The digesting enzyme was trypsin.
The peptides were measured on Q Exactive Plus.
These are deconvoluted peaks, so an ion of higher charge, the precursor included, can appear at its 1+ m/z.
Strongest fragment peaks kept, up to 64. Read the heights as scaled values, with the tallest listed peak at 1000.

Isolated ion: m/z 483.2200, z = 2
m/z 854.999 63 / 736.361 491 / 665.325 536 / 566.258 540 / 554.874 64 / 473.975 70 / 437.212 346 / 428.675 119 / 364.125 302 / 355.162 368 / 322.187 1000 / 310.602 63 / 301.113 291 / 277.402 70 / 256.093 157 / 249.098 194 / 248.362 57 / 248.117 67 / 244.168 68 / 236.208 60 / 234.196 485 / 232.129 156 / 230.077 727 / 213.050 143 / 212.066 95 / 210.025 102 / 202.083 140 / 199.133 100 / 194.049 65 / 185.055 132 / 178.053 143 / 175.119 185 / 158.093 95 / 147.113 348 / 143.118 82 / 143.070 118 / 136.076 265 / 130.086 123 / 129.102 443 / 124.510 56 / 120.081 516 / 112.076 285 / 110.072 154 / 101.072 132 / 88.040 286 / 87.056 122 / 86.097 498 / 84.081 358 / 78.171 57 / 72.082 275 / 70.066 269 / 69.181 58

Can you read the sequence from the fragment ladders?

The neutral mass calculated from the precursor m/z 483.2200 and charge 2+ is 964.425 Da.

Beginning at water plus a proton (19.018), read the y ions from the C-terminus:
y1 175.119: +156.101 = R
y2 322.187: +147.068 = F
y3 437.212: +115.025 = D
y4 566.258: +129.046 = E
y5 665.325: +99.067 = V
y6 736.361: +71.036 = A
What is left from the last y ion to MH+: 229.07 = a gap that fits D + N (order open)

b-ion series, N-terminus onward, starting at 1.007 (a proton):
b2 230.077: +229.070 = a gap that fits D + N (order open)
b3 301.113: +71.036 = A

Putting the steps together: [229.070 Da]AVEDFR. This is not a full sequence.

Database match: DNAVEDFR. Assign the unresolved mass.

- DN: calculated 229.070, observed 229.070
The whole peptide comes to 964.425 Da, against 964.425 measured.

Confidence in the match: 0.99
Interpreted peaks:
  322.187 y(2)
  230.077 b(2)
  566.258 y(4)
  665.325 y(5)
  120.081 immonium F
  736.361 y(6)
  437.212 y(3)
  301.113 b(3)
  88.040 a(1)
  72.082 immonium V
  175.119 y(1)
  213.050 b(2)-NH3
  202.083 a(2)
  87.056 immonium N
  158.093 y(1)-NH3
  212.066 b(2)-H2O